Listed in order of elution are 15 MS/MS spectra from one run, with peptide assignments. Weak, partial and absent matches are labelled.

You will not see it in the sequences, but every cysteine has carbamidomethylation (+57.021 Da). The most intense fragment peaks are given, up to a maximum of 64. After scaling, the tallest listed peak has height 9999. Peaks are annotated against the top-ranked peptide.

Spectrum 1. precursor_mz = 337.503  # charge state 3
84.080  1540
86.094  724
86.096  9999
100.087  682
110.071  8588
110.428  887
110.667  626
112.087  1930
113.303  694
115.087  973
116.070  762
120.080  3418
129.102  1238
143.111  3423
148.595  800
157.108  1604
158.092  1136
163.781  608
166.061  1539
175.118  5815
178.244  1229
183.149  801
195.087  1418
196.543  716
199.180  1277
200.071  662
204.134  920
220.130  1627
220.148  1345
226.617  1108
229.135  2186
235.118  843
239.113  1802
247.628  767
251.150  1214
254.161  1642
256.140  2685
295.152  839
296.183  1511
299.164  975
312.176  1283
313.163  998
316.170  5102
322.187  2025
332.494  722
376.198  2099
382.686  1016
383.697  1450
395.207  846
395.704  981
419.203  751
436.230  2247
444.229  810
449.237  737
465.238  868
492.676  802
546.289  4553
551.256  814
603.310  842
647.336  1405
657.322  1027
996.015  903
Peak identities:
175.118,y(1) +R
322.187,y(2) +F
436.230,y(3) +N
551.256,y(4) +D
157.108,b(2)^2 +RR
158.092,y(1)-NH3
419.203,y(3)-NH3
296.183,b(2)-NH3
148.595,b(2)-NH3^2
316.170,precursor-CH4SO^3
112.087,immonium R-NH3
120.080,immonium F
Plausible peptides:
- RRM(+15.99)DNFR (prob. 99%)
Modified residues: oxidation on M3; Formula: C40H67N17O12S

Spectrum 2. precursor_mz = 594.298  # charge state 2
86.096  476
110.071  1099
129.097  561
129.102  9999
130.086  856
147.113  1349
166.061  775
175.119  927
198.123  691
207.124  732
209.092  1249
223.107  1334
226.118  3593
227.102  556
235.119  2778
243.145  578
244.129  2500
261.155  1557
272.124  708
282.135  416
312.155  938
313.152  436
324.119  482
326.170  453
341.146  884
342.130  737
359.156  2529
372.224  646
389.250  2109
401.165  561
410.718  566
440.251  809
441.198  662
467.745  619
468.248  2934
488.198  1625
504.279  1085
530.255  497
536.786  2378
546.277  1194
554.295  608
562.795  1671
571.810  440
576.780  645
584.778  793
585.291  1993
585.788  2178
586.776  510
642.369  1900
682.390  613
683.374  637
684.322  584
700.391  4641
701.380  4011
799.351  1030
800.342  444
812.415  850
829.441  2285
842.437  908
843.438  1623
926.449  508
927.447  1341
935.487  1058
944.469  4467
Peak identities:
147.113,y(1) +K
261.155,y(2) +N
389.250,y(3) +K
504.279,y(4) +D
829.441,y(7) +EPV
944.469,y(8) +D
536.786,y(9)^2 +K
244.129,b(2) +DK
359.156,b(3) +D
488.198,b(4) +E
684.322,b(6) +PV
799.351,b(7) +D
927.447,b(8) +K
129.102,y(1)-H2O
130.086,y(1)-NH3
243.145,y(2)-H2O
372.224,y(3)-NH3
682.390,y(6)-H2O
683.374,y(6)-NH3
812.415,y(7)-NH3
926.449,y(8)-H2O
226.118,b(2)-H2O
227.102,b(2)-NH3
341.146,b(3)-H2O
342.130,b(3)-NH3
585.291,precursor-H2O^2
585.788,precursor-NH3^2
312.155,int. PVD
326.170,int. EPV
440.251,int. PVDK
441.198,int. DEPV
554.295,int. PVDKN
Plausible peptides:
- DKDEPVDKNK (prob. 99%)
Modified residues: none; Formula: C49H82N14O20

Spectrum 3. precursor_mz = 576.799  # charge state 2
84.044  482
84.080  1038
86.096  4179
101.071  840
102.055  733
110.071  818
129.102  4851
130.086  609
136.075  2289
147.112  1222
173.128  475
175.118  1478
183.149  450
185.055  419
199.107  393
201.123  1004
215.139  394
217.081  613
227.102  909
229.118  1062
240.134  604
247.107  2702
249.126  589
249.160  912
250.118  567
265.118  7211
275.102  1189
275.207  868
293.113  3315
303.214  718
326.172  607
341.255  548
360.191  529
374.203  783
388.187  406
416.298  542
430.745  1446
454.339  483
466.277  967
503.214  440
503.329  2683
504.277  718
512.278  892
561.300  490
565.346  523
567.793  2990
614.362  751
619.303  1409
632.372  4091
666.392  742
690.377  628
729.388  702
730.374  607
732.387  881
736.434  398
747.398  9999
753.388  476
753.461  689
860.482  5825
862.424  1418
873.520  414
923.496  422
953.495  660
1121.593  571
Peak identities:
147.112,y(1) +K
303.214,y(2) +R
416.298,y(3) +L
503.329,y(4) +S
632.372,y(5) +E
747.398,y(6) +D
374.203,y(6)^2
860.482,y(7) +I
430.745,y(7)^2
512.278,y(8)^2 +Y
293.113,b(2) +EY
129.102,y(1)-H2O
130.086,y(1)-NH3
614.362,y(5)-H2O
729.388,y(6)-H2O
730.374,y(6)-NH3
275.102,b(2)-H2O
388.187,b(3)-H2O
503.214,b(4)-H2O
102.055,a(1)
265.118,a(2)
567.793,precursor-H2O^2
173.128,int. SL-CO
201.123,int. SL
217.081,int. ES
229.118,int. ID
84.044,immonium E-H2O
84.080,immonium K-NH3
86.096,immonium L/I
136.075,immonium Y
Plausible peptides:
- EYIDESLRK (prob. 99%)
Modified residues: none; Formula: C50H81N13O18; From protein: ATP synthase subunit b (atpF, A0A2M8MAV3); Species: Prevotella intermedia
Probable co-eluting peptide: KIVINQGLGDATQDKK (3+, m/z 576.66): y(2) 275.207, b(3) 341.255, b(4) 454.339, y(6) 690.377, b(7) 753.461, y(8) 862.424

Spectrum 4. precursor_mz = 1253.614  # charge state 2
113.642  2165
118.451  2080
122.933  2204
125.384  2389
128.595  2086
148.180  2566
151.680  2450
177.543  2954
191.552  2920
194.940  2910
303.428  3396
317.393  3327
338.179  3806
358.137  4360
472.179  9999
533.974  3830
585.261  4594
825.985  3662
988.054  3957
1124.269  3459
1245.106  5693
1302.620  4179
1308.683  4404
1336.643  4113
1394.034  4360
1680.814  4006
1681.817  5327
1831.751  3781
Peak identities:
1308.683,y(11)
1680.814,y(14) +EQD
358.137,b(3) +DNQ
472.179,b(4) +N
585.261,b(5) +I
1245.106,precursor-NH3^2
1681.817,y(14)+i
Plausible peptides:
- DNQNIQIEQDGQKNDYTLNKK (prob. 90%)
Modified residues: none; Formula: C104H168N32O40

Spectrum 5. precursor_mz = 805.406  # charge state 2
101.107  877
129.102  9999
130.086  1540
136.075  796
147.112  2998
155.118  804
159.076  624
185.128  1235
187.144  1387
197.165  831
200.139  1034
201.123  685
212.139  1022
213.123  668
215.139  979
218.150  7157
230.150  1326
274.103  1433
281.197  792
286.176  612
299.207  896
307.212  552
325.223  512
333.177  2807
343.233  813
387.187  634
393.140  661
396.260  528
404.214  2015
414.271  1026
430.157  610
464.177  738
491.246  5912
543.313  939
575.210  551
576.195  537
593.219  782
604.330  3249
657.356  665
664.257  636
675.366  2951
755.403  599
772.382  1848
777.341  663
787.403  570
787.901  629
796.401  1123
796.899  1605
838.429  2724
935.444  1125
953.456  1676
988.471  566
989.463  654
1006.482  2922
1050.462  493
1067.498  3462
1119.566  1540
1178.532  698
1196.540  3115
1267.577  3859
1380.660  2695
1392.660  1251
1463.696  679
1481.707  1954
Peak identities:
147.112,y(1) +K
218.150,y(2) +A
333.177,y(3) +D
404.214,y(4) +A
491.246,y(5) +S
604.330,y(6) +L
675.366,y(7) +A
838.429,y(8) +Y
953.456,y(9) +D
1067.498,y(10) +N
1196.540,y(11) +E
1267.577,y(12) +A
1380.660,y(13) +L
1481.707,y(14) +T
230.150,b(2) +KT
343.233,b(3) +L
414.271,b(4) +A
543.313,b(5) +E
657.356,b(6) +N
772.382,b(7) +D
935.444,b(8) +Y
1006.482,b(9) +A
1119.566,b(10) +L
1392.660,b(13) +SAD
1463.696,b(14) +A
129.102,y(1)-H2O
130.086,y(1)-NH3
200.139,y(2)-H2O
201.123,y(2)-NH3
387.187,y(4)-NH3
1050.462,y(10)-NH3
1178.532,y(11)-H2O
212.139,b(2)-H2O
213.123,b(2)-NH3
325.223,b(3)-H2O
396.260,b(4)-H2O
988.471,b(9)-H2O
989.463,b(9)-NH3
101.107,a(1)
796.401,precursor-H2O^2
796.899,precursor-NH3^2
159.076,int. SA
185.128,int. LA
187.144,int. TL-CO
215.139,int. TL
274.103,int. SAD
286.176,int. TLA
393.140,int. NDY
430.157,int. AEND
464.177,int. NDYA
136.075,immonium Y
Plausible peptides:
- KTLAENDYALSADAK (prob. 99%)
Modified residues: none; Formula: C69H112N18O26

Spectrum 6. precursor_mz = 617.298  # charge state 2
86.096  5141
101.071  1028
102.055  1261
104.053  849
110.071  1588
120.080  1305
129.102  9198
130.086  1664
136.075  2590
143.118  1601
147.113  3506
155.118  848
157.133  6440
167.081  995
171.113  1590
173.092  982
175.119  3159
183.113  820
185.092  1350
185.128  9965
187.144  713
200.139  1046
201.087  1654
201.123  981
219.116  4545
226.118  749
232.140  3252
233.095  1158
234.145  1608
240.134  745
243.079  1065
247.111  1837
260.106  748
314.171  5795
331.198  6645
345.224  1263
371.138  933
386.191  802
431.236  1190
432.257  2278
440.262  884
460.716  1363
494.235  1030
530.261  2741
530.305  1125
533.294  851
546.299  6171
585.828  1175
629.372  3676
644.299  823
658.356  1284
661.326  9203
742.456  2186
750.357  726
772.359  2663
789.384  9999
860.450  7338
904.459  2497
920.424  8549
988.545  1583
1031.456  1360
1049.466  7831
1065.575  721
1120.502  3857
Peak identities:
175.119,y(1) +R
232.140,y(2) +G
345.224,y(3) +I
432.257,y(4) +S
546.299,y(5) +N
661.326,y(6) +D
789.384,y(7) +Q
920.424,y(8) +M
460.716,y(8)^2
1049.466,y(9) +E
1120.502,y(10) +A
185.128,b(2) +LA
314.171,b(3) +E
644.299,y(6)-NH3
772.359,y(7)-NH3
386.191,y(7)-H2O^2
1031.456,y(9)-H2O
157.133,a(2)
143.118,int. IG-CO
171.113,int. IG
173.092,int. AE-CO
183.113,int. SI-H2O
201.087,int. AE
201.123,int. SI
260.106,int. MQ
86.096,immonium L/I
101.071,immonium Q
102.055,immonium E
104.053,immonium M
Plausible peptides:
- LAEMQDNSIGR (prob. 99%)
Modified residues: none; Formula: C49H84N16O19S; From protein: Alkyl hydroperoxide reductase C (ahpC, A0A0H5B3W0); Species: Prevotella intermedia
Probable co-eluting peptide: M(+15.99)VKPIGFDPSK (2+, m/z 617.83): y(1) 147.113, y(2) 234.145, b(2) 247.111, y(3) 331.198, y(8) 860.450, b(8) 904.459, y(9) 988.545

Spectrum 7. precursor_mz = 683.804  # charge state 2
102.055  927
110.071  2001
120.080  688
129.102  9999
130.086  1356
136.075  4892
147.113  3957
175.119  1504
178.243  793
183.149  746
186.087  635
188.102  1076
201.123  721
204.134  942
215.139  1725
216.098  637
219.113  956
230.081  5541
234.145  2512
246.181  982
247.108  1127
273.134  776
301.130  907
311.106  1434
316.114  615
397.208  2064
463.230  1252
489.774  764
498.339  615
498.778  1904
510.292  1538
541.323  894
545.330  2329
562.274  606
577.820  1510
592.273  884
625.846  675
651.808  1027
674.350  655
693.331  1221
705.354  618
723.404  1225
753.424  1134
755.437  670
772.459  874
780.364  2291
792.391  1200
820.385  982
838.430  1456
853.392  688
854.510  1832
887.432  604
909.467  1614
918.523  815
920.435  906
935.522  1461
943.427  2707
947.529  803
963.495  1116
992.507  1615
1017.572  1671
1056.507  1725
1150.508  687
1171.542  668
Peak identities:
147.113,y(1) +K
234.145,y(2) +S
397.208,y(3) +Y
510.292,y(4) +L
723.404,y(7) +GGV
838.430,y(8) +D
909.467,y(9) +A
1056.507,y(10) +M(+15.99)
311.106,b(2) +YM(+15.99)
129.102,y(1)-H2O
130.086,y(1)-NH3
992.507,y(10)-CH4SO
247.108,b(2)-CH4SO
651.808,precursor-CH4SO^2
136.075,immonium Y
Plausible peptides:
- YM(+15.99)M(+15.99)ADGGVLYSK (prob. 99%)
Modified residues: oxidation on M2 and oxidation on M3; Formula: C59H91N13O20S2
Probable co-eluting peptide: AIRPVTDKDIYSGSNYPR (3+, m/z 684.69): y(1) 175.119, y(6) 693.331, b(7) 753.424, y(7) 780.364, y(8) 943.427, y(10) 1171.542

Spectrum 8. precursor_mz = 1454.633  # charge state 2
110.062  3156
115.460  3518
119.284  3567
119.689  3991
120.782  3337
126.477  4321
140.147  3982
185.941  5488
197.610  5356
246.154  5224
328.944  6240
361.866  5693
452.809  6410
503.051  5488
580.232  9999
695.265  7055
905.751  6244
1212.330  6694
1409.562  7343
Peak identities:
580.232,y(5)
695.265,y(6) +D
1409.562,y(14)
Plausible peptides:
- VTIANEQMQSAPNDFSHAGASGDCGMGR (prob. 60%)

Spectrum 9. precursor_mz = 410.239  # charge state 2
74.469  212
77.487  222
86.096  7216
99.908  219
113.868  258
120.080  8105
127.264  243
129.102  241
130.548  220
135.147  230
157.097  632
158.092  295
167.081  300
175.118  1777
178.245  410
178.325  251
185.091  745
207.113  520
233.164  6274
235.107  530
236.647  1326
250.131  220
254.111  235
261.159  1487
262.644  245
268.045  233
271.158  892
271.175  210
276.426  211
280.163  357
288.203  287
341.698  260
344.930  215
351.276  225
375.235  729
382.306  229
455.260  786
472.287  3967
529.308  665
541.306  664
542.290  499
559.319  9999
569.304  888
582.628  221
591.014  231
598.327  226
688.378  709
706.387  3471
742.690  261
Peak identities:
175.118,y(1) +R
288.203,y(2) +L
375.235,y(3) +S
472.287,y(4) +P
236.647,y(4)^2
559.319,y(5) +S
280.163,y(5)^2
706.387,y(6) +F
261.159,b(2) +LF
158.092,y(1)-NH3
271.175,y(2)-NH3
455.260,y(4)-NH3
541.306,y(5)-H2O
542.290,y(5)-NH3
271.158,y(5)-H2O^2
688.378,y(6)-H2O
233.164,a(2)
157.097,int. SP-CO
167.081,int. SP-H2O
185.091,int. SP
207.113,int. FS-CO
235.107,int. FS
86.096,immonium L/I
120.080,immonium F
Plausible peptides:
- LFSPSLR (prob. 99%)
Modified residues: none; Formula: C38H62N10O10; From protein: Cell shape-determining protein MreB (mreB, A0A0S3ULS5); Species: Prevotella intermedia

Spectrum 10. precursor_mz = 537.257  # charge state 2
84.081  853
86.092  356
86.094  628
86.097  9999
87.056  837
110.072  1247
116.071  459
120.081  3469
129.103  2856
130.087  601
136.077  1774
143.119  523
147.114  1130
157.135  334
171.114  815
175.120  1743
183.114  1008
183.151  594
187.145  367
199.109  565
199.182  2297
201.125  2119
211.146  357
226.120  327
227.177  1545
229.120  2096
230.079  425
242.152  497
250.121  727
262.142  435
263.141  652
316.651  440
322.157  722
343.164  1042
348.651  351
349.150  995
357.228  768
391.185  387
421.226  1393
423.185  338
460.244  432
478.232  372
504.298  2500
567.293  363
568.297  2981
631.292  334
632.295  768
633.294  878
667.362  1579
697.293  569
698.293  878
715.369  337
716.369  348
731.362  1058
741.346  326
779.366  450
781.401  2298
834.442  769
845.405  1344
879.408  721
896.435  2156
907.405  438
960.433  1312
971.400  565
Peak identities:
175.120,y(1) +R
322.157,y(2) +M(+15.99)
421.226,y(3) +V
568.297,y(4) +F
731.362,y(5) +Y
845.405,y(6) +N
960.433,y(7) +D
229.120,b(2) +LD
343.164,b(3) +N
357.228,y(3)-CH4SO
504.298,y(4)-CH4SO
667.362,y(5)-CH4SO
781.401,y(6)-CH4SO
896.435,y(7)-CH4SO
201.125,a(2)
230.079,int. DN
86.097,immonium L/I
87.056,immonium N
120.081,immonium F
136.077,immonium Y
Plausible peptides:
- LDNYFVM(+15.99)R (prob. 99%)
Modified residues: oxidation on M7; Formula: C48H72N12O14S

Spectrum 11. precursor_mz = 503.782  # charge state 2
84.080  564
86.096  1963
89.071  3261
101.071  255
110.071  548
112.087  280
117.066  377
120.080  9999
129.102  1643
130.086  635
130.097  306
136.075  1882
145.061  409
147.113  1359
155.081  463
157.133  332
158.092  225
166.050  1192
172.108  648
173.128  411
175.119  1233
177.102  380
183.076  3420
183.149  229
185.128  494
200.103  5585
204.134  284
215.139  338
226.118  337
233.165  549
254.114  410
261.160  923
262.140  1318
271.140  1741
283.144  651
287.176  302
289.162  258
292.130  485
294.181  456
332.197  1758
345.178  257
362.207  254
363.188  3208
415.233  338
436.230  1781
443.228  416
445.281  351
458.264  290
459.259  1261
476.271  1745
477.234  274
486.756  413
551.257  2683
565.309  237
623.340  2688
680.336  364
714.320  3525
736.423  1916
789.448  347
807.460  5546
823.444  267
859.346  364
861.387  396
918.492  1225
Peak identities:
147.113,y(1) +K
262.140,y(2) +D
363.188,y(3) +T
476.271,y(4) +L
623.340,y(5) +F
736.423,y(6) +L
807.460,y(7) +A
200.103,b(2) +AQ
271.140,b(3) +A
129.102,y(1)-H2O
130.086,y(1)-NH3
345.178,y(3)-H2O
458.264,y(4)-H2O
789.448,y(7)-H2O
918.492,y(8)-NH3
459.259,y(8)-H2O^2
183.076,b(2)-NH3
254.114,b(3)-NH3
172.108,a(2)
157.133,int. AL-CO
185.128,int. AL
215.139,int. LT
233.165,int. LF-CO
261.160,int. LF
332.197,int. ALF
362.207,int. FLT
445.281,int. ALFL
477.234,int. FLTD
84.080,immonium K-NH3
86.096,immonium L/I
101.071,immonium Q
120.080,immonium F
Plausible peptides:
- AQALFLTDK (prob. 99%)
Modified residues: none; Formula: C46H75N11O14
Probable co-eluting peptide: SGFYDFNR (2+, m/z 503.22): b(2) 145.061, y(1) 175.119, y(2) 289.162, b(3) 292.130, y(3) 436.230, y(4) 551.257, y(5) 714.320, y(6) 861.387

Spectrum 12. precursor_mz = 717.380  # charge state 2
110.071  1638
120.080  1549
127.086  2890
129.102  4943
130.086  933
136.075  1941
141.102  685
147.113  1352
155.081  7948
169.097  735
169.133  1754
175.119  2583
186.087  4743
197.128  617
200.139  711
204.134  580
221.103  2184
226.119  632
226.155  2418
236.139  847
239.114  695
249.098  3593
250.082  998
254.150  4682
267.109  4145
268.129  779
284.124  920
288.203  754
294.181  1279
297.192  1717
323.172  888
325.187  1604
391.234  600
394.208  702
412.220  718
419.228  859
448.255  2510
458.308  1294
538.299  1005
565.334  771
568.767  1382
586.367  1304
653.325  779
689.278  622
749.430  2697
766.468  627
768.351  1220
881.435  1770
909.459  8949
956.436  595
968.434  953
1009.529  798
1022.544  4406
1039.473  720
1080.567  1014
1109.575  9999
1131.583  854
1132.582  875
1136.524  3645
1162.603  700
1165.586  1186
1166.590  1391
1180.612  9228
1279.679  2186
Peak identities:
175.119,y(1) +R
288.203,y(2) +L
458.308,y(4) +GL
586.367,y(5) +Q
749.430,y(6) +Y
909.459,y(7) +C
1022.544,y(8) +I
1109.575,y(9) +S
1180.612,y(10) +A
1279.679,y(11) +V
155.081,b(2) +GP
254.150,b(3) +V
325.187,b(4) +A
412.220,b(5) +S
1162.603,y(10)-H2O
236.139,b(3)-H2O
394.208,b(5)-H2O
127.086,a(2)
226.155,a(3)
297.192,a(4)
169.133,int. PV-CO
197.128,int. PV
136.075,immonium Y
Plausible peptides:
- GPVASICYQGLLR (prob. 99%)
Modified residues: only the fixed ones; Formula: C63H104N18O18S
Probable co-eluting peptide: ANIPADEFEPFGK (2+, m/z 717.85): y(1) 147.113, b(2) 186.087, y(2) 204.134, y(4) 448.255, y(8) 968.434, y(9) 1039.473, y(10) 1136.524

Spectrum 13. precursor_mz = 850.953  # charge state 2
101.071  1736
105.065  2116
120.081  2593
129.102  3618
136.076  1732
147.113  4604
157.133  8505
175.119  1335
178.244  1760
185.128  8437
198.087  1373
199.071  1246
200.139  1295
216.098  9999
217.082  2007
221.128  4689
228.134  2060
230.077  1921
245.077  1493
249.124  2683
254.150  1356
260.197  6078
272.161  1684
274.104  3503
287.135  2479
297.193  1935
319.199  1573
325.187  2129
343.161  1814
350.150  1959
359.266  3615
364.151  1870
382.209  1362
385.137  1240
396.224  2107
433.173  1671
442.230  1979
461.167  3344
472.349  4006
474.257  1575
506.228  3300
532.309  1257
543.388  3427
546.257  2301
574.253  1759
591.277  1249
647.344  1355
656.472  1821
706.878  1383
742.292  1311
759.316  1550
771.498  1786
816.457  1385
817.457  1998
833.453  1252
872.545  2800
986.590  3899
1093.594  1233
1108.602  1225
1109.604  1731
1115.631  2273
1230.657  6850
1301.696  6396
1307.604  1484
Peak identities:
147.113,y(1) +K
260.197,y(2) +L
359.266,y(3) +V
472.349,y(4) +L
543.388,y(5) +A
656.472,y(6) +L
771.498,y(7) +D
872.545,y(8) +T
986.590,y(9) +N
1115.631,y(10) +E
1230.657,y(11) +D
1301.696,y(12) +A
185.128,b(2) +AL
272.161,b(3) +S
129.102,y(1)-H2O
254.150,b(3)-H2O
382.209,b(4)-H2O
157.133,a(2)
198.087,int. SQ-H2O
199.071,int. TD-H2O
216.098,int. SQ
217.082,int. TD
245.077,int. DE
287.135,int. SQA
101.071,immonium Q
Plausible peptides:
- ALSQADENTDLALVLK (prob. 99%)
Modified residues: none; Formula: C73H125N19O27

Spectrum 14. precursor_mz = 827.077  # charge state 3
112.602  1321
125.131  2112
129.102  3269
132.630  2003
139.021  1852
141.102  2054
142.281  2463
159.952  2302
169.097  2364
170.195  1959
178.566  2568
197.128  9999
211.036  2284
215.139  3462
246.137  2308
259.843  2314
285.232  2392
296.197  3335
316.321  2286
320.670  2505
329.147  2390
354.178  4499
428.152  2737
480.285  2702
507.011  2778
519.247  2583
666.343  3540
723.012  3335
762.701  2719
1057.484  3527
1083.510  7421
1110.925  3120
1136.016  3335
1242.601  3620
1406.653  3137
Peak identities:
480.285,y(4)
666.343,y(6) +GE
1057.484,y(9) +FED
1242.601,y(11) +GK
1083.510,y(19)^2
215.139,b(2) +IT
129.102,y(1)-H2O
197.128,b(2)-H2O
296.197,b(3)-H2O
354.178,int. PAGQ
Plausible peptides:
- ITVPAGQYIMYGKFEDGEYGIK (prob. 90%)
Modified residues: none; Formula: C115H171N25O34S

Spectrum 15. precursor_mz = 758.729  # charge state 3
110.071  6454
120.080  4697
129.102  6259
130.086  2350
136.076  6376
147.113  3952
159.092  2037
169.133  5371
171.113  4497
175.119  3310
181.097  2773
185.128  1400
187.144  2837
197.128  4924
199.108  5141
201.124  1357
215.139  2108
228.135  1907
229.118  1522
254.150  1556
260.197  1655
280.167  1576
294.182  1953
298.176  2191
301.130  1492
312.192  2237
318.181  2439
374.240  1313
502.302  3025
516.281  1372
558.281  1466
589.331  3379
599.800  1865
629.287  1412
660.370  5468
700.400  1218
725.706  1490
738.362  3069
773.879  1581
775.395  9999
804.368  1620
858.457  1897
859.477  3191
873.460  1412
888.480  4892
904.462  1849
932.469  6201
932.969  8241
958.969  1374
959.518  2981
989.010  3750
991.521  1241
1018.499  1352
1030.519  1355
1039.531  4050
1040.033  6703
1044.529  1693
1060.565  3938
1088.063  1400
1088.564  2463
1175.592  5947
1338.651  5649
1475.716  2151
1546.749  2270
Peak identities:
147.113,y(1) +K
260.197,y(2) +I
374.240,y(3) +N
502.302,y(5) +GA
589.331,y(6) +S
660.370,y(7) +A
775.395,y(8) +D
888.480,y(9) +L
959.518,y(10) +A
1060.565,y(11) +T
1175.592,y(12) +D
1338.651,y(13) +Y
1475.716,y(14) +H
738.362,y(14)^2
1546.749,y(15) +A
773.879,y(15)^2
932.469,y(18)^2 +GFI
989.010,y(19)^2 +I
1039.531,y(20)^2 +T
1088.063,y(21)^2 +P
725.706,y(21)^3
197.128,b(2) +VP
298.176,b(3) +T
129.102,y(1)-H2O
130.086,y(1)-NH3
1030.519,y(20)-H2O^2
280.167,b(3)-H2O
169.133,a(2)
171.113,int. IG
181.097,int. PT-H2O
185.128,int. IA
187.144,int. TI-CO
199.108,int. PT
201.124,int. LD-CO
215.139,int. TI
228.135,int. NI
229.118,int. LD
294.182,int. PTI-H2O
301.130,int. HY
312.192,int. PTI
318.181,int. IGF
516.281,int. PTIGF
110.071,immonium H
120.080,immonium F
136.076,immonium Y
932.969,y(18)^2+i
1040.033,y(20)^2+i
1088.564,y(21)^2+i
Plausible peptides:
- VPTIGFIAHYDTALDASGANIK (prob. 99%)
Modified residues: none; Formula: C103H160N26O32; From protein: Peptidase T (pepT, A0A2A6EH26); Species: Prevotella intermedia

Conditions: The sample analysed here came from Prevotella intermedia ATCC 25611 = DSM 20706. Digestion protease: trypsin. The instrument in this experiment was Orbitrap Fusion Lumos.